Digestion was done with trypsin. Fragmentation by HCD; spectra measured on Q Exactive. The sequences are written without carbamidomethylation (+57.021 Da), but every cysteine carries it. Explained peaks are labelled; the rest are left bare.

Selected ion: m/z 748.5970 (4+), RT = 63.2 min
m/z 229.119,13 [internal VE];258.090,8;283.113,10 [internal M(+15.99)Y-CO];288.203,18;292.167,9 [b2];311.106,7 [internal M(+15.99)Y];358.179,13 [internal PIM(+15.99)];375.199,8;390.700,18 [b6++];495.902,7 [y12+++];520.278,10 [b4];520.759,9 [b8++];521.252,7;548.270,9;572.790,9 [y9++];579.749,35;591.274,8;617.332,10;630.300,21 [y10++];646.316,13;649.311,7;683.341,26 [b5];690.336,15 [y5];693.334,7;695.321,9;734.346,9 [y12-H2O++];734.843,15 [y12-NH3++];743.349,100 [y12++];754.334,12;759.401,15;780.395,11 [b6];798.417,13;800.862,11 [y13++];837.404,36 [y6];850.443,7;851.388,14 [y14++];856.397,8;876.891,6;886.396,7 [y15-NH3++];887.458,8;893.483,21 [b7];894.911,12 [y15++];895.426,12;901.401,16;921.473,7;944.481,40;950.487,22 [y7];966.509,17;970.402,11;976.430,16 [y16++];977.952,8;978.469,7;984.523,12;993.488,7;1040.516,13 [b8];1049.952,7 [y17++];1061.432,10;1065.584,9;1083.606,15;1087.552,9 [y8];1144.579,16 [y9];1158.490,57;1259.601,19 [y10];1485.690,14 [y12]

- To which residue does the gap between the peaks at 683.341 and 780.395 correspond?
  A residue mass of 97.053, that of proline (P), matches the observed gap of 97.054.

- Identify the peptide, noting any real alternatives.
  YKVEYPIM(+15.99)YSTDPEN(+0.98)GHIFNCIQR
Confidence in the match: almost certain

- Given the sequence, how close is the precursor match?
  The calculated m/z equals 748.5967; accordingly, the error equals +0.3 ppm.

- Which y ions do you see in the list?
  y5, y6, y7, y8, y9, y10, y12, y13, y14, y15, y16 and y17.

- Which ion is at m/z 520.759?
  For m/z 520.759, the assignment is b8++: the first 8 residues (YKVEYPIM), charge 2+.